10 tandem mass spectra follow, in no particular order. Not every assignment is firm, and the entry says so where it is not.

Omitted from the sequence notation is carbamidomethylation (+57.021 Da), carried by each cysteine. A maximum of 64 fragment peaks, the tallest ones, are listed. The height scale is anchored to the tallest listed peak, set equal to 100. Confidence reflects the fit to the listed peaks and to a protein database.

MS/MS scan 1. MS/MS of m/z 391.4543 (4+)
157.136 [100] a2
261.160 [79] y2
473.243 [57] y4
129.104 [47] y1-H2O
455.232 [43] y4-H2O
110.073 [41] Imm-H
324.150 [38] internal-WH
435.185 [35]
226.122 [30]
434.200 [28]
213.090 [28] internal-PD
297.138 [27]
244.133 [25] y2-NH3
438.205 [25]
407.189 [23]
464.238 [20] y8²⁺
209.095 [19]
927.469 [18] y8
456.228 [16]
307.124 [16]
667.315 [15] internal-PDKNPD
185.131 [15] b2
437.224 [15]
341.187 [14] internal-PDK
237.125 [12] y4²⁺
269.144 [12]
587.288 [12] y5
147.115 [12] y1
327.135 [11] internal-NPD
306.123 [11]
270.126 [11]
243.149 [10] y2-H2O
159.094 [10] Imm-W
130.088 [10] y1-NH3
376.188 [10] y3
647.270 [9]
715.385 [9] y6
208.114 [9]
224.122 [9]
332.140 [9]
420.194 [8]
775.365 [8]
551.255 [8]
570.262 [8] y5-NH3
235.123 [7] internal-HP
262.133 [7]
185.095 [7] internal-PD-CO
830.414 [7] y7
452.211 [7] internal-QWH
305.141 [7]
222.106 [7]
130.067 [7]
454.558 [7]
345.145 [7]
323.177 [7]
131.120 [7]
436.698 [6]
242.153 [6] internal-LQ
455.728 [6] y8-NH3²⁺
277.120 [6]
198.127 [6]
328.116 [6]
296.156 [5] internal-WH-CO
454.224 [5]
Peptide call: ALQWHPDKNPDNK
Posterior probability: 85%
Lower-ranked matches: nothing close
Mods: none | Formula: C69H103N21O21 | Calculated monoisotopic mass: 1561.7637 Da | Observed mass: 1561.788 Da

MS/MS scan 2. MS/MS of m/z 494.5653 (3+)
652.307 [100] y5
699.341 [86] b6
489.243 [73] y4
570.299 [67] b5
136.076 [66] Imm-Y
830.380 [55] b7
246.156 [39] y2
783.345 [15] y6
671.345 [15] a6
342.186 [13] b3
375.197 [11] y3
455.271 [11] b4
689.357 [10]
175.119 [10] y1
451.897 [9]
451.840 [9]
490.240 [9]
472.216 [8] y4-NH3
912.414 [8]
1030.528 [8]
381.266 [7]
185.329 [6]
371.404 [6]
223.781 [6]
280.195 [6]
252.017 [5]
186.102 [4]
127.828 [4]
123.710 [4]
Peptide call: RQGLDEMYNEAR
Posterior probability: 99%
Lower-ranked matches: nothing close
Mods: none | Formula: C60H96N20O22S | Calculated monoisotopic mass: 1480.6729 Da | Observed mass: 1480.674 Da

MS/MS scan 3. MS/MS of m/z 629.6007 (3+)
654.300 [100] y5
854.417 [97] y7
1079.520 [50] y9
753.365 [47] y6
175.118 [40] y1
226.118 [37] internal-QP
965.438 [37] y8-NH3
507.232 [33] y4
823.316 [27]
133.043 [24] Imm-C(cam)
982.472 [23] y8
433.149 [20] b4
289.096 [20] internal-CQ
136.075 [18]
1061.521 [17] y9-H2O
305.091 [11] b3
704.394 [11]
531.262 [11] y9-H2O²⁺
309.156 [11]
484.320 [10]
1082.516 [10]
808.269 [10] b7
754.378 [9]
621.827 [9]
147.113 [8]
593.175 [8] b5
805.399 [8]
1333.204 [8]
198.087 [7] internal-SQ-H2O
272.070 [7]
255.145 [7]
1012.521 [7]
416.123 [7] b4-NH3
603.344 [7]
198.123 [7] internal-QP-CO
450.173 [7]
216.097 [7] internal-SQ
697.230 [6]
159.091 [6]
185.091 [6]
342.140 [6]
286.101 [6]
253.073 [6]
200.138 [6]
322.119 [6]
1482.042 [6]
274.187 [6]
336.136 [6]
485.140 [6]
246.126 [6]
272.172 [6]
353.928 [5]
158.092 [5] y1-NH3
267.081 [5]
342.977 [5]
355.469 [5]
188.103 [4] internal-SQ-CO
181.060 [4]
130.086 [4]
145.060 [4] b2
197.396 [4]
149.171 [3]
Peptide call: SGCQCSQPQTVFCTAR
Posterior probability: 99%
Lower-ranked matches: nothing close
Mods: only the fixed ones | Formula: C74H119N25O27S3 | Calculated monoisotopic mass: 1885.7869 Da | Observed mass: 1885.780 Da

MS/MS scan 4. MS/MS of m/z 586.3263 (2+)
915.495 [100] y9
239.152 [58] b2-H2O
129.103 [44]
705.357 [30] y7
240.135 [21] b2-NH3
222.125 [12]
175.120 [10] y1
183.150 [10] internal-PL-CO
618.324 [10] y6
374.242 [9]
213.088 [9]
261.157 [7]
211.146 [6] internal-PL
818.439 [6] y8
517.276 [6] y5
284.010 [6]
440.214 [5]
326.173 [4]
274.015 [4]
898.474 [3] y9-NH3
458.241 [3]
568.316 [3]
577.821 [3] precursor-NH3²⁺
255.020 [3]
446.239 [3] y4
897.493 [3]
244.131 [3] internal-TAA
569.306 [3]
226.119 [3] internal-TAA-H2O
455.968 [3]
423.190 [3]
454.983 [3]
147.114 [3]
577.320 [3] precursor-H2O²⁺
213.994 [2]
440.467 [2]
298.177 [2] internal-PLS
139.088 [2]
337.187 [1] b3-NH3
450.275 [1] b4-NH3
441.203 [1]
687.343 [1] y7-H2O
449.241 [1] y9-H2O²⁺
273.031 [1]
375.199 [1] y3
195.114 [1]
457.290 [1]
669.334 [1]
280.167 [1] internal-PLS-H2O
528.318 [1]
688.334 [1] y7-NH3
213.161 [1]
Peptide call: QKPLSTAAAER
Posterior probability: 99%
Lower-ranked matches: nothing close
Mods: none | Formula: C49H86N16O17 | Calculated monoisotopic mass: 1170.6357 Da | Observed mass: 1170.638 Da

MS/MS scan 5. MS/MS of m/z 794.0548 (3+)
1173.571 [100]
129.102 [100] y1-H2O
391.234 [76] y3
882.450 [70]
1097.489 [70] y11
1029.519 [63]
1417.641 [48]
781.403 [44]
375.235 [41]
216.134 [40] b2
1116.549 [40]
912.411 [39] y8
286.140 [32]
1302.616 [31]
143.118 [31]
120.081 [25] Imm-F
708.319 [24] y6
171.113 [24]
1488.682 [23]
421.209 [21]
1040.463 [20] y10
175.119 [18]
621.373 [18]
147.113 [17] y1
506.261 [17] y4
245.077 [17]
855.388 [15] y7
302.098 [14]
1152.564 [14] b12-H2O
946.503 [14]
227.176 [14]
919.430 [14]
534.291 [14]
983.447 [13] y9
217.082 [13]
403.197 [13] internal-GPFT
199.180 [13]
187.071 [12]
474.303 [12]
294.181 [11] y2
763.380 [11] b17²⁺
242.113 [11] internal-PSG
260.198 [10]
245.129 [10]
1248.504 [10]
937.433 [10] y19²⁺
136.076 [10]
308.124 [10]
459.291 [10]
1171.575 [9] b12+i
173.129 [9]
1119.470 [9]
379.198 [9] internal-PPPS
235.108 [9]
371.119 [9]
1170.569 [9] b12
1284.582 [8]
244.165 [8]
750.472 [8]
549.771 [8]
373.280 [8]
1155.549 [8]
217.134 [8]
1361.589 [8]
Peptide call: SKPPPSGPFTSSLGGAGFSDDPFK
Posterior probability: 99%
Lower-ranked matches: nothing close
Mods: none | Formula: C108H158N26O35 | Calculated monoisotopic mass: 2379.1383 Da | Observed mass: 2379.143 Da

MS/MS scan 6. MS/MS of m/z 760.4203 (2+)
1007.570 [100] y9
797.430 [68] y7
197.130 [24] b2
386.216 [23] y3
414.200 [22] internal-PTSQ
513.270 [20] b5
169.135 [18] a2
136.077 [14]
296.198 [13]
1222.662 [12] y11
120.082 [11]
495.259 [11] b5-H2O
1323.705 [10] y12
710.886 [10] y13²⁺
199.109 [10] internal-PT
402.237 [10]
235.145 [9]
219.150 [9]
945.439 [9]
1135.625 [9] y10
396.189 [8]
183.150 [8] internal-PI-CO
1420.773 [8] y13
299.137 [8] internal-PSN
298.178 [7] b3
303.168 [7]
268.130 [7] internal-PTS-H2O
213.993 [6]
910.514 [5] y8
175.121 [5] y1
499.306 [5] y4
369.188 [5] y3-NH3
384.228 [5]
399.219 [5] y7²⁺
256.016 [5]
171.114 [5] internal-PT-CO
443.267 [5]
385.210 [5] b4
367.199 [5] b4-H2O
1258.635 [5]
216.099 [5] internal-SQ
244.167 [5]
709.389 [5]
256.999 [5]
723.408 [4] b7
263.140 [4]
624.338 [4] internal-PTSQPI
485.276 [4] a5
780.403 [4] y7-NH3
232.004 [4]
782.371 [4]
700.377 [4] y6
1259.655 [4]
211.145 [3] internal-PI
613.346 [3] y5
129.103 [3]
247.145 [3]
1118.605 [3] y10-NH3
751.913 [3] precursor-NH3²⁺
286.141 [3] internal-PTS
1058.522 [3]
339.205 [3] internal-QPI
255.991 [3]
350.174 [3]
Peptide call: VPTSQPIPSNIPNR
Posterior probability: 99%
Lower-ranked matches: nothing close
Mods: none | Formula: C66H110N20O21 | Calculated monoisotopic mass: 1518.8154 Da | Observed mass: 1518.826 Da

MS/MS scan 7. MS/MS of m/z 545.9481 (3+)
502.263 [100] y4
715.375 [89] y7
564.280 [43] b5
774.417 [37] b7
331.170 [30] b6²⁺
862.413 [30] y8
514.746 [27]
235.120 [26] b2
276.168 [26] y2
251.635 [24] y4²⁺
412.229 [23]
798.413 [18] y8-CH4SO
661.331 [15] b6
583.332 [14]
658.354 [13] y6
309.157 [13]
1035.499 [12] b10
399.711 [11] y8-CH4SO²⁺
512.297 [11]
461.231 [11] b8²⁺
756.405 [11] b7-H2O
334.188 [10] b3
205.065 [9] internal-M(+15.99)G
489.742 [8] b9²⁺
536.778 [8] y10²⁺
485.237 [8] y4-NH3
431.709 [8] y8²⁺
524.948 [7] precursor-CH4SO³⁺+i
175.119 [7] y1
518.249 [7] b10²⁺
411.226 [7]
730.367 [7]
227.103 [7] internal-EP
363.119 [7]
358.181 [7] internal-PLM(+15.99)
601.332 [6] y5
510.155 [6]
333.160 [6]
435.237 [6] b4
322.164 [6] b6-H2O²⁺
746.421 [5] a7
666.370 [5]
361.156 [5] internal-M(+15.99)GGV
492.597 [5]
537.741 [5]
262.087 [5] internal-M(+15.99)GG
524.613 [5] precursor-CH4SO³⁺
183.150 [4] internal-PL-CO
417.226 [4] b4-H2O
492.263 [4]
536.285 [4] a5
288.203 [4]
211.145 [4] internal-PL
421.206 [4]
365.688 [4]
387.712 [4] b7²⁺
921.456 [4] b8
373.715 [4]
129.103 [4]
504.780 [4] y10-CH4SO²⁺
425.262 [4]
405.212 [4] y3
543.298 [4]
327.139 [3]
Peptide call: PHVTEPLM(+15.99)GGVPETR
Posterior probability: 99%
Lower-ranked matches: nothing close
Mods: oxidation on M8 | Formula: C70H114N20O23S | Calculated monoisotopic mass: 1634.8086 Da | Observed mass: 1634.822 Da

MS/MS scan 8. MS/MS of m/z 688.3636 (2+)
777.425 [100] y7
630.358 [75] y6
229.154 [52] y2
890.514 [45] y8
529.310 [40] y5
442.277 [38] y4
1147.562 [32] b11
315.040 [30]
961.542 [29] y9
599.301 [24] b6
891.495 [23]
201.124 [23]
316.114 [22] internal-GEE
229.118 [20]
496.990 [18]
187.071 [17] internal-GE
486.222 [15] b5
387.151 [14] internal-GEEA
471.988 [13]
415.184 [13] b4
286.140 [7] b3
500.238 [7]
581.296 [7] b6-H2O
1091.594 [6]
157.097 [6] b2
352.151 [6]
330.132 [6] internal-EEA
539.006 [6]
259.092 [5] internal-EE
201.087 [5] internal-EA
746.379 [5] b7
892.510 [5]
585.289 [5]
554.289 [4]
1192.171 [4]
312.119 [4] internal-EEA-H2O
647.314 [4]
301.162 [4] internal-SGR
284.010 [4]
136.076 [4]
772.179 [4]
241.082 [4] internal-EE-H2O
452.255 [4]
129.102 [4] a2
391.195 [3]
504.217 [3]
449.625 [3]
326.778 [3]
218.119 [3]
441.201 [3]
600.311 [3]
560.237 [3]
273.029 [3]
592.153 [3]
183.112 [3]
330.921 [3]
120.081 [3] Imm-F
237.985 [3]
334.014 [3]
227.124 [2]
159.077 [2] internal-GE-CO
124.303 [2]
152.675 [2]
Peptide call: VGEEALFTSGRPL
Posterior probability: 99%
Lower-ranked matches: nothing close
Mods: none | Formula: C61H98N16O20 | Calculated monoisotopic mass: 1374.7143 Da | Observed mass: 1374.713 Da

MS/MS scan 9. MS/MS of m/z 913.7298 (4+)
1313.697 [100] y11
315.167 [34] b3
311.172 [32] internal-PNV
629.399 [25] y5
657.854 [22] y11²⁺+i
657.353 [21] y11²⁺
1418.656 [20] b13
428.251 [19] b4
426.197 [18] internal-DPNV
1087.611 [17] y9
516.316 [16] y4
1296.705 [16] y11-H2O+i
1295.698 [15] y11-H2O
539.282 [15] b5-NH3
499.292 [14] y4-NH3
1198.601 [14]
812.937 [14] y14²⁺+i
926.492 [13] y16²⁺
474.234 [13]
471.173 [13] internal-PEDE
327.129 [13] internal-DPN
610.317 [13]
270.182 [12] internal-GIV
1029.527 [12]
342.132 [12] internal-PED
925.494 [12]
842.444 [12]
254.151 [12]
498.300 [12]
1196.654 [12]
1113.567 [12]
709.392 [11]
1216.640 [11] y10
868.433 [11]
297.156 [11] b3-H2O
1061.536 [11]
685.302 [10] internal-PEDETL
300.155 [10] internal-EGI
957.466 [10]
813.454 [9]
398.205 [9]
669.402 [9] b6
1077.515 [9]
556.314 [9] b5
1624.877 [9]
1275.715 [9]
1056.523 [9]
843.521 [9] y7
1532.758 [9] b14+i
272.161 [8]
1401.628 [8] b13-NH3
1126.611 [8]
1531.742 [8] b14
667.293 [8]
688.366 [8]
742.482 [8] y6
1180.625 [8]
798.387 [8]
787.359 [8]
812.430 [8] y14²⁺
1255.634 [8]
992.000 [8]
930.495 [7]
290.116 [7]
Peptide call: NSLIQLNNN(+0.98)GYEGIVVAIDPNVPEDETLIQQIK
Posterior probability: 65%
Lower-ranked matches: NSLIQLNN(+0.98)NGYEGIVVAIDPNVPEDETLIQQIK, probability 10%; NSLIQLN(+0.98)NNGYEGIVVAIDPNVPEDETLIQQIK, probability 10%
The fragments leave the site open.
Observed mass: 3650.890 Da

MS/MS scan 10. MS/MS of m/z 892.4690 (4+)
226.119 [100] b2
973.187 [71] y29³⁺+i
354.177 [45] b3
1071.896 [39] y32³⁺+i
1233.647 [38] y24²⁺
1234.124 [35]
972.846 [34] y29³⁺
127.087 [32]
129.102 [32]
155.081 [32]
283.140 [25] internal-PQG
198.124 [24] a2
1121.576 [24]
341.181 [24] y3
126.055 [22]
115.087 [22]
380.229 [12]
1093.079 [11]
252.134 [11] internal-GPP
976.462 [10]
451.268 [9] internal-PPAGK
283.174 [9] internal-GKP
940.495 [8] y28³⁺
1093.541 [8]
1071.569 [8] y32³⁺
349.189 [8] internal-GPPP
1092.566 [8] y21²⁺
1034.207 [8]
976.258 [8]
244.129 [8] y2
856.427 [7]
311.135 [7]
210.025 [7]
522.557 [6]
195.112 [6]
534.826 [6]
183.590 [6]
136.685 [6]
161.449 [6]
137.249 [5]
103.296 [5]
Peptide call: PQQPQAPPAGKPQGPPPPPQGGRPPRPAQGQQPPQ via the M+1 peak
Posterior probability: 55%
Lower-ranked matches: nothing close
Observed mass: 3565.847 Da (M+1 peak)

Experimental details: Sample source (organism): Homo sapiens. Fragment ions were generated by HCD.